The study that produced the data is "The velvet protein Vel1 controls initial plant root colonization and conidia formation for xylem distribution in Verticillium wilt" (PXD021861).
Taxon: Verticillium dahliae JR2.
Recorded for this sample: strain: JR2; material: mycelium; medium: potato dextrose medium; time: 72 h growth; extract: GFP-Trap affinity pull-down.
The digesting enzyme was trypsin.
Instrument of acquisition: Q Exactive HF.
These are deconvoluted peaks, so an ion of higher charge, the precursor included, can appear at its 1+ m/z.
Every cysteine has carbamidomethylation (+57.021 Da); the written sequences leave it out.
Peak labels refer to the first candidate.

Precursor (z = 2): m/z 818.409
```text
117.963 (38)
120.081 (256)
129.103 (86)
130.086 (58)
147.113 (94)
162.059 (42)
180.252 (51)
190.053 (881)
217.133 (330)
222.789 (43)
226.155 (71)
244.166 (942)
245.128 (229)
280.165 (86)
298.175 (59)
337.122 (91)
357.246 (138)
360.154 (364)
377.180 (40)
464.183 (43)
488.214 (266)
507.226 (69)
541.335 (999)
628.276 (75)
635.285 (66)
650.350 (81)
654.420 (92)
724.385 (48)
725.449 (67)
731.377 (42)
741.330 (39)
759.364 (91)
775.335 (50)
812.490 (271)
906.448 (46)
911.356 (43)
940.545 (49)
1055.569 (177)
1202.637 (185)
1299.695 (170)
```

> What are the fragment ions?
147.11 is y1+ | 244.17 is y2+ | 357.25 is y3+ | 541.34 is y5+ | 654.42 is y6+ | 725.45 is y7+ | 812.49 is y8+ | 940.55 is y9+ | 1055.57 is y10+ | 1202.64 is y11+ | 1299.70 is y12+ | 650.35 is y12++ | 190.05 is b1+ | 337.12 is b2+ | 911.36 is b7+ | 129.10 is y1-H2O+ | 130.09 is y1-NH3+ | 226.16 is y2-H2O+ | 162.06 is a1+ | 217.13 is internal FP-CO | 245.13 is internal FP | 280.17 is internal LPS-H2O | 298.18 is internal LPS | 360.15 is internal PFD | 488.21 is internal PFDQ | 507.23 is internal FPFD | 120.08 is F immonium

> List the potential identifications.
[Acetyl]-M[Oxidation]FPFDQSALPSLPK
Assignment confidence: 0.99